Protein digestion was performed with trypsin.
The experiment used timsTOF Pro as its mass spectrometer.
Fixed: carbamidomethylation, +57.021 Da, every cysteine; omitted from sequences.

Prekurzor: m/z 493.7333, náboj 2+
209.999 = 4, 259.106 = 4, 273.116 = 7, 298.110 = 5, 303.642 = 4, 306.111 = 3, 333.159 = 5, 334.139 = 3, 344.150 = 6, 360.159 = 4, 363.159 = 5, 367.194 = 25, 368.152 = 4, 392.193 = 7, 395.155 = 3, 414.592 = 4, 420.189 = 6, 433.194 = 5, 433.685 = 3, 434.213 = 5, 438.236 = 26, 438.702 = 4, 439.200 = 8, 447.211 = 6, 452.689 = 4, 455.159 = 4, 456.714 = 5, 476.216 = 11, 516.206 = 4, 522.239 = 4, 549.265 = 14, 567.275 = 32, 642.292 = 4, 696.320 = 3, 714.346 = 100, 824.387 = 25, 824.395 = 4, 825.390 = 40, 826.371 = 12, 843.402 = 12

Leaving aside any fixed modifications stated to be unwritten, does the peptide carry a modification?
No, none.

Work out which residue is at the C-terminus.
Lysine (K).

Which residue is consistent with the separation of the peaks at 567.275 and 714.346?
The distance between the peaks is 147.071, which fits the residue mass of phenylalanine (F), 147.068.

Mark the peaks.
{"b3": 273.116, "y3": 367.194, "a4": 392.193, "b4": 420.189, "y4": 438.236, "y8-NH3^2": 456.714, "int QFEA": 476.216, "y5-H2O": 549.265, "y5": 567.275, "y6": 714.346, "y7-H2O": 824.395, "y7-NH3": 825.390}

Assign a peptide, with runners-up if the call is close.
#1 GSQFEAGYK	very strong, 99%

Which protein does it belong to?
TonB-dependent receptor (BKM63_23200, A0A1J7CJE6), residues 439 to 447 (not unique: other genes encoding it, 1).

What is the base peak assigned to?
Peak m/z 714.346 -> y6: the last 6 residues (FEAGYK), charge 1+.

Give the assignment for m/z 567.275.
The ion observed at m/z 567.275 is y5. It represents the last 5 residues (EAGYK), charge 1+.

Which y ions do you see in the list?
y3, y4, y5 and y6.